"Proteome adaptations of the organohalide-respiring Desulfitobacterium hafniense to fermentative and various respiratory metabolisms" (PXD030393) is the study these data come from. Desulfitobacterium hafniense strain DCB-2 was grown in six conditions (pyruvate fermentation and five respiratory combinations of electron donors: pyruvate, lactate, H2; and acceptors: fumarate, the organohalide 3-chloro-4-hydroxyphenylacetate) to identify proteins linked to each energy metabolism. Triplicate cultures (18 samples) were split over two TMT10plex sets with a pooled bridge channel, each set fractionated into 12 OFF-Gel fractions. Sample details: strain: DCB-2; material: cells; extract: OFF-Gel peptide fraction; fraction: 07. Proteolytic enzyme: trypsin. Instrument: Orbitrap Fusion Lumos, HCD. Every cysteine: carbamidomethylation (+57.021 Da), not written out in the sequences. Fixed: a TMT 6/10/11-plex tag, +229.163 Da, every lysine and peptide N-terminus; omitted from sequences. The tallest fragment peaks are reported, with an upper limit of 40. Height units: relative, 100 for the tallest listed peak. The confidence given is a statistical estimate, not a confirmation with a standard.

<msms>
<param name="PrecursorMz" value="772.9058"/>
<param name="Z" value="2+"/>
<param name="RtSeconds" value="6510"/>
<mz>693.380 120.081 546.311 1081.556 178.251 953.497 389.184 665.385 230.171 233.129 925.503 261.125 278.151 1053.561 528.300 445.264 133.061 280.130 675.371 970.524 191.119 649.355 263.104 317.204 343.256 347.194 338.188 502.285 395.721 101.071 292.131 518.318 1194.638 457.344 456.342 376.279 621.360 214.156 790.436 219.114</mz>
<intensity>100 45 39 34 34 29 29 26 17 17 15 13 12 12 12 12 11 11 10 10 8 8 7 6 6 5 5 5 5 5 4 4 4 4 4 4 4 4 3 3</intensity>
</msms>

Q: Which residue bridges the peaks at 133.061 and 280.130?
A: A difference of 147.069 is observed; it matches phenylalanine (F), residue mass 147.068.

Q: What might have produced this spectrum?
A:
- SQTFPYQIAFN, near certain

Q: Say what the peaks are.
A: {"693.38": "b4", "120.08": "imm(F)", "546.31": "b3", "1081.56": "b7", "953.50": "b6", "389.18": "internal PYQ", "665.39": "a4", "230.17": "whole tag", "233.13": "internal PY-CO", "925.50": "a6", "261.13": "internal PY", "1053.56": "a7", "528.30": "b3-H2O", "445.26": "b2", "133.06": "y1", "280.13": "y2", "675.37": "b4-H2O", "191.12": "internal AF-CO", "263.10": "y2-NH3", "317.20": "b1", "101.07": "imm(Q)", "292.13": "internal YQ", "518.32": "a3", "1194.64": "b8", "790.44": "b5", "219.11": "internal AF"}

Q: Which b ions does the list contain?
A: b1, b2, b3, b4, b5, b6, b7 and b8.

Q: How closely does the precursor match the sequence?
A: That is an error of +6.3 ppm, since the calculated m/z is 772.9010.